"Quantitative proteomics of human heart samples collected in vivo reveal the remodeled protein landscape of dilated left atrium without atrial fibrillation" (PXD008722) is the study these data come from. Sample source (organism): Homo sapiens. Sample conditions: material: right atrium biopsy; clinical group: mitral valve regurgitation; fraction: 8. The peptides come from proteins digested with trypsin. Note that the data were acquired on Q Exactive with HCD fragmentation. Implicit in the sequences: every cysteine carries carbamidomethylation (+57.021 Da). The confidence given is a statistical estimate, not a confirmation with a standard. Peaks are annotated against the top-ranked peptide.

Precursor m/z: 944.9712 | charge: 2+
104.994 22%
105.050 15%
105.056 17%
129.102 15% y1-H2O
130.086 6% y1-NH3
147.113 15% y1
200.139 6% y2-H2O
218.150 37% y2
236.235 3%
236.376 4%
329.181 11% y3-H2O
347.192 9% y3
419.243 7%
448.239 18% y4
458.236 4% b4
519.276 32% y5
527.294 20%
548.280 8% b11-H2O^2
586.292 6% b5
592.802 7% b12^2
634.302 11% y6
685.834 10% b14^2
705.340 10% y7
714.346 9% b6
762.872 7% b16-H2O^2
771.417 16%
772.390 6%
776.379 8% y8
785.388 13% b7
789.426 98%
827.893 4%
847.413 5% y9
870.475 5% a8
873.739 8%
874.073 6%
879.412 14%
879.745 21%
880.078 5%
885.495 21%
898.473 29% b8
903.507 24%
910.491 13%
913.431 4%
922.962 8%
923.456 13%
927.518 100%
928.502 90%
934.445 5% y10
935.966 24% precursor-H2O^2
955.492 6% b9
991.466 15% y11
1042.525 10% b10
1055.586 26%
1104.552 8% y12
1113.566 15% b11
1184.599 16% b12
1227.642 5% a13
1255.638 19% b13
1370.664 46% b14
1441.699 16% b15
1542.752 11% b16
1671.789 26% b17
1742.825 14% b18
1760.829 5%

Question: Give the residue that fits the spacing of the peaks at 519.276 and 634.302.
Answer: A residue mass of 115.027, that of aspartate (D), matches the observed gap of 115.026.

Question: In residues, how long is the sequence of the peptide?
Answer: The peptide has 19 residues.

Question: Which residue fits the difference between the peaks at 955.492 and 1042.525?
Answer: Gap: 87.033 | Match: serine (S) | Residue mass: 87.032

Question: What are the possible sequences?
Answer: TREAQQALGSAAADATEAK
How sure: almost certain
Other contenders: none in contention